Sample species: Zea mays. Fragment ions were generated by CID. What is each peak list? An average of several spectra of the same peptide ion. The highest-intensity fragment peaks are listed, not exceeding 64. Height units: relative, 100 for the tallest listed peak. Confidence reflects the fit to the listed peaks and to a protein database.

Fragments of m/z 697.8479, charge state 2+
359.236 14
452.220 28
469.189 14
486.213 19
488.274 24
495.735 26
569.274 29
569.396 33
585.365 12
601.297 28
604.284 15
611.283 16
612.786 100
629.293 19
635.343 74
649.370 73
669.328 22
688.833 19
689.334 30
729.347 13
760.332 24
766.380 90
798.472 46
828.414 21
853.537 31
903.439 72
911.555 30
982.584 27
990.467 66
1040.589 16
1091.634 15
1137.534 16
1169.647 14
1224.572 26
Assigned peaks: 359.236 y3 +ALR | 488.274 y4 +E | 635.343 y5 +F | 766.380 y6 +M | 903.439 y7 +H | 452.220 y7 2+ | 990.467 y8 +S | 495.735 y8 2+ | 1137.534 y9 +F | 569.274 y9 2+ | 1224.572 y10 +S | 612.786 y10 2+ | 669.328 y11 2+ +I | 629.293 b6 | 760.332 b7 +M | 611.283 b6-H2O | 601.297 a6 | 688.833 precursor-H2O 2+ | 689.334 precursor-NH3 2+
Peptide call: GISFSHMFEALR [0.99]
Mods: none
Elemental formula: C63H95N17O17S
Calculated monoisotopic mass: 1393.6813 Da
Bond coverage: 9 of 11
Residues the ladder does not order: A10-R12